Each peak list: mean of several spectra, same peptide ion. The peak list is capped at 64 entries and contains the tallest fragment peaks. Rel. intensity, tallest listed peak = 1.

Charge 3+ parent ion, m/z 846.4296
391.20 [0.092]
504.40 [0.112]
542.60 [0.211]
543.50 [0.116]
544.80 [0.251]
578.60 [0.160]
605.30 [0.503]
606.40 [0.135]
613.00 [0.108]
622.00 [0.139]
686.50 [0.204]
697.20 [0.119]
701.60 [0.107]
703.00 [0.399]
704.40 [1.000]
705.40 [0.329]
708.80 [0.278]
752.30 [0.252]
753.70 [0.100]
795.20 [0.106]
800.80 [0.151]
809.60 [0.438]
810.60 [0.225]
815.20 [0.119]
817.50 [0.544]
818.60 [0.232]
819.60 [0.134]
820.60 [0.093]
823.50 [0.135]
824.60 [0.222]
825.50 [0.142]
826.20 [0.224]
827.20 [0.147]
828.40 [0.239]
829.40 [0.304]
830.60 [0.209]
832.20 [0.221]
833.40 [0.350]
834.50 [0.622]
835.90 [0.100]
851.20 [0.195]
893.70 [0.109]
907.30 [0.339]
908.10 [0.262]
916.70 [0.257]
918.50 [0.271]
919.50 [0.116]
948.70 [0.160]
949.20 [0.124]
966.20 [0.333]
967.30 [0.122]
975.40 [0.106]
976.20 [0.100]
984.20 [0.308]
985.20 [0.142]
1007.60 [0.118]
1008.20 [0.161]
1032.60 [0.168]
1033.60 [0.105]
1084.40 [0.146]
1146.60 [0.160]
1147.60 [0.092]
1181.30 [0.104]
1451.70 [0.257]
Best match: [+42.0106]-QVSDGVAHIHASFNNTIVTITDR [99%]
Mods: acetylation on the N-terminus; Molecular formula: C109H173N33O37; Backbone bonds with an ion: 10 of 22
Identified fragments:
y6: 704.40
y7: 817.50
y5: 605.30
y6 isotope: 705.40
y8: 918.50
y13: 1451.70
y7 isotope: 818.60
y9: 1032.60
y10: 1146.60
y5 isotope: 606.40
y8 isotope: 919.50
y4: 504.40
y14 2+: 795.20
y10 isotope: 1147.60
y3: 391.20

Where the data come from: Sample species: Escherichia coli. Ion dissociation was performed by CID. Expect fragment mass errors of up to 0.5 m/z.